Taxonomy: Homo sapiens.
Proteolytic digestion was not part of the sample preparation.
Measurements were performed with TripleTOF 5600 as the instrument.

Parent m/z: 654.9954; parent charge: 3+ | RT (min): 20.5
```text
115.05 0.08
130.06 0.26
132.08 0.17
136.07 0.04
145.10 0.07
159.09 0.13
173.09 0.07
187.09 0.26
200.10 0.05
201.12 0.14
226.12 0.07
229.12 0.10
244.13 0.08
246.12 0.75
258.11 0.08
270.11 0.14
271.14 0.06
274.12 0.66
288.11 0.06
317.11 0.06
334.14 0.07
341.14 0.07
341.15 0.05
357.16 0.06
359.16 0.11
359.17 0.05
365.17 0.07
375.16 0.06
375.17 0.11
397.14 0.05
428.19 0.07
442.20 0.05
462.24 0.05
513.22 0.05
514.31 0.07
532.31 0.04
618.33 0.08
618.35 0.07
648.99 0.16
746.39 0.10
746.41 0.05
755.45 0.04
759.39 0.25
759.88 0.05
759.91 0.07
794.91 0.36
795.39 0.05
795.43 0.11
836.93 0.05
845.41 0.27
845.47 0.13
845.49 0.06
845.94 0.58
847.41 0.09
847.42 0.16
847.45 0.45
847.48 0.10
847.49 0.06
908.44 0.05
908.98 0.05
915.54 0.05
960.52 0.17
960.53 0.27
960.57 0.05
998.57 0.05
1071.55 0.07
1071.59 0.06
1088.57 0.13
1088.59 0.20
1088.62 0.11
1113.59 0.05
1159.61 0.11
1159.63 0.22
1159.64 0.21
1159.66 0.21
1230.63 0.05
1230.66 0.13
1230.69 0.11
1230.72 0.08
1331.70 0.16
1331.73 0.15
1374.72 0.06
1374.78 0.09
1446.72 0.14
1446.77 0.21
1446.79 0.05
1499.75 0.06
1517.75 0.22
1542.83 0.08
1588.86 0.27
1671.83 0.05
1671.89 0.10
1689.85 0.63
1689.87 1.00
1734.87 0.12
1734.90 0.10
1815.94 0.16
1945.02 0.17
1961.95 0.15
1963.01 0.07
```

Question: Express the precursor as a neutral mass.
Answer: 1961.964 Da, from (m/z − 1.00728) × 3.

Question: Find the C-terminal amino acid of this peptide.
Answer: Glutamate [E].

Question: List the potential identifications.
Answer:
* SWTAADTAAQITQRKWE [very high]

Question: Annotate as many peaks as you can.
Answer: int TA-CO 145.10, immonium W 159.09, int TA 173.09, int AQ 200.10, int TAA 244.13, a2 246.12, int AAD 258.11, int AAQ 271.14, b2 274.12, y2 334.14, b3-H2O 357.16, int TAAD 359.16, int WTA 359.17, b3 375.17, b4-H2O 428.19, y3 462.24, int TQRK 514.31, y4 618.33, precursor-H2O+++ 648.99, y5 746.39, y13++ 759.39, y14++ 794.91, y15-NH3++ 836.93, y15++ 845.41, y6 847.45, y7 960.53, y8-NH3 1071.55, y8 1088.59, y9 1159.63, y10 1230.66, y11 1331.70, y12 1446.72, y13-H2O 1499.75, y13 1517.75, y15-H2O 1671.83, y15 1689.85, b16 1815.94